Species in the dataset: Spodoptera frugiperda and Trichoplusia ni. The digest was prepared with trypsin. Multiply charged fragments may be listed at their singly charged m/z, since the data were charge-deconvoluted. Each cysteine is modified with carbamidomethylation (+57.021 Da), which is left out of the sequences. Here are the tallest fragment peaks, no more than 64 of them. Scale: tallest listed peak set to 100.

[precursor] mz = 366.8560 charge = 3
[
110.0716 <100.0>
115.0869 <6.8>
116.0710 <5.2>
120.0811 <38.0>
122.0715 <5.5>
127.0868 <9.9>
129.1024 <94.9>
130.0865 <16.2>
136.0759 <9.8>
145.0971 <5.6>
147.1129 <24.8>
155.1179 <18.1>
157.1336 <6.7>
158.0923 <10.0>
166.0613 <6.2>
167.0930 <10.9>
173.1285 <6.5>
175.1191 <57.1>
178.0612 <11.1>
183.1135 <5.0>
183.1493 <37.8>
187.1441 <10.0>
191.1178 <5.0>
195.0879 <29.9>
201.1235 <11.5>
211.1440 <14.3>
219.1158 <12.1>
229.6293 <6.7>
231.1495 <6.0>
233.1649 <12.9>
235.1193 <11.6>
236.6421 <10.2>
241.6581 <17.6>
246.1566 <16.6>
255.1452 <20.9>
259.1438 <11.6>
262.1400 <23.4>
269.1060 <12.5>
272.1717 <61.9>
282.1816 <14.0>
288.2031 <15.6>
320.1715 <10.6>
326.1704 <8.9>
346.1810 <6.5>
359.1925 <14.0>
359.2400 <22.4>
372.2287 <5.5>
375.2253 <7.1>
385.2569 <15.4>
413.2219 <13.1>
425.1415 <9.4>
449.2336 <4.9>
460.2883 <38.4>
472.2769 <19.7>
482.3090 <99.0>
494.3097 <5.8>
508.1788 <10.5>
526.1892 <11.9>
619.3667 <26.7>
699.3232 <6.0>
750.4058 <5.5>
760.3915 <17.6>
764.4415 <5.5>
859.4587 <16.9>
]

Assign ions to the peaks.
y_1	175.1191
y_2	288.2031
y_3	359.2400
y_4	460.2883
b_2	195.0879
b_4	425.1415
b_5	526.1892
y_1-NH3	158.0923
b_5-H2O	508.1788
a_2	167.0930
immonium H	110.0716

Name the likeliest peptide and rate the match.
  GHDDTLTAIR	99%